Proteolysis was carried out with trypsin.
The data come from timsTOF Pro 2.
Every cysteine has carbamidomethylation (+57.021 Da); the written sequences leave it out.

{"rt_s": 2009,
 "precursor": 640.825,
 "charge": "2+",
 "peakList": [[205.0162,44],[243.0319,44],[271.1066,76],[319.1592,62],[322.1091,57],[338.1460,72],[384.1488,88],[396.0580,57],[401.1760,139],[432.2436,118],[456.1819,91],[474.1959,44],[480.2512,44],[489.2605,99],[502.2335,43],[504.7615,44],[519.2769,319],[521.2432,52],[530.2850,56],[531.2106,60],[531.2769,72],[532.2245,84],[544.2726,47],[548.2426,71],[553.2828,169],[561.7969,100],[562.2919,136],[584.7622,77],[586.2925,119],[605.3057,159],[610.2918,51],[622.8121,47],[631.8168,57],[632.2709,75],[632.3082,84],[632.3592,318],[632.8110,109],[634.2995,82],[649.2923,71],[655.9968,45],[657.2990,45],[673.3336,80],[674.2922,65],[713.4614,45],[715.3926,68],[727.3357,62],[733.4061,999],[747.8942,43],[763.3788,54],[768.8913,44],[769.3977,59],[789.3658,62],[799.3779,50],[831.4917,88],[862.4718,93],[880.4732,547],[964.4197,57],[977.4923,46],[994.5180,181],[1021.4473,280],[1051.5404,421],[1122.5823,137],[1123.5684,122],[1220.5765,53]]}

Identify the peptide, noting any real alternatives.
ASAGNFTLSLDGK
Probability: 0.99
Runners-up: none found

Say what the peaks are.
y3 +DGK 319.1592, y4 +L 432.2436, y5 +S 519.2769, y6 +L 632.3592, y7 +T 733.4061, y8 +F 880.4732, y9 +N 994.5180, y10 +G 1051.5404, y11 +A 1122.5823, y11^2+ 561.7969, y12^2+ +S 605.3057, b5 401.1760, b6 +F 548.2426, b7 +T 649.2923, y7-H2O 715.3926, y8-H2O 862.4718, y9-NH3 977.4923, y11-NH3^2+ 553.2828, b5-NH3 384.1488, b7-NH3 632.2709, parent-H2O^2+ 631.8168, parent-NH3^2+ 632.3082, parent-NH3^2+ 13C 632.8110

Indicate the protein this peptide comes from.
Major capsid protein (14, Q9B0A7), residues 317 to 329.

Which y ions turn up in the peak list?
y3, y4, y5, y6, y7, y8, y9, y10, y11 and y12.

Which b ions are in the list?
b5, b6 and b7.

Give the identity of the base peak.
m/z 733.4061, ion y7, the last 7 residues (TLSLDGK), charge 1+.